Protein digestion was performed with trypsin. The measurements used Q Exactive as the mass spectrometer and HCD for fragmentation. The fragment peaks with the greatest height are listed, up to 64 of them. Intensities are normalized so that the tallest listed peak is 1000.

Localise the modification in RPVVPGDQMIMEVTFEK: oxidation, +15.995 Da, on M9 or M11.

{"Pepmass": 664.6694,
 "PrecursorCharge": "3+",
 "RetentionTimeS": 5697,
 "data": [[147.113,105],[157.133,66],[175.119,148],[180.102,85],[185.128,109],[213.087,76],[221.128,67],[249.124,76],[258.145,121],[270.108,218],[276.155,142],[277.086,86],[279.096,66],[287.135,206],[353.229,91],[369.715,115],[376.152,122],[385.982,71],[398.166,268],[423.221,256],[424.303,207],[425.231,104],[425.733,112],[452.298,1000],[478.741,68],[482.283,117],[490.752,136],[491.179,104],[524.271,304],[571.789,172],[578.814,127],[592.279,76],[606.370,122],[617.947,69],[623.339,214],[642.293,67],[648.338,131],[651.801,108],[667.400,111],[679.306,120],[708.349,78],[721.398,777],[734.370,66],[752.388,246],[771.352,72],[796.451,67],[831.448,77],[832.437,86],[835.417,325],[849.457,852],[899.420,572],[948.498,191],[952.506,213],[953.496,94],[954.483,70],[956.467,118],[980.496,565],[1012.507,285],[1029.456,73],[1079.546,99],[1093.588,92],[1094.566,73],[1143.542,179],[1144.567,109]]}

M11 carries the modification: RPVVPGDQMIM[+15.9949]EVTFEK. Ion(s) y7 at 899.420, b9 at 980.496 and y8 at 1012.507: match for M11, no match for M9.

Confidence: secure
Identified fragments: y1 147.11, int(TF-CO) 221.13, int(TF) 249.12, y2-H2O 258.15, int(PGD) 270.11, y2 276.16, int(M[+15.9949]E) 277.09, b3 353.23, int(M[+15.9949]EV) 376.15, int(PGDQ) 398.17, y3 423.22, a4 424.30, b8++ 425.23, b8++ isotope 425.73, b4 452.30, b9++ 490.75, y4 524.27, b6 606.37, y5 623.34, int(PGDQMI) 642.29, b7 721.40, y6-H2O 734.37, y6 752.39, b8-H2O 831.45, b8-NH3 832.44, y7-CH4SO 835.42, b8 849.46, y7 899.42, y8-CH4SO 948.50, a9 952.51, b9 980.50, y8 1012.51, y9-CH4SO 1079.55, b10 1093.59, y9 1143.54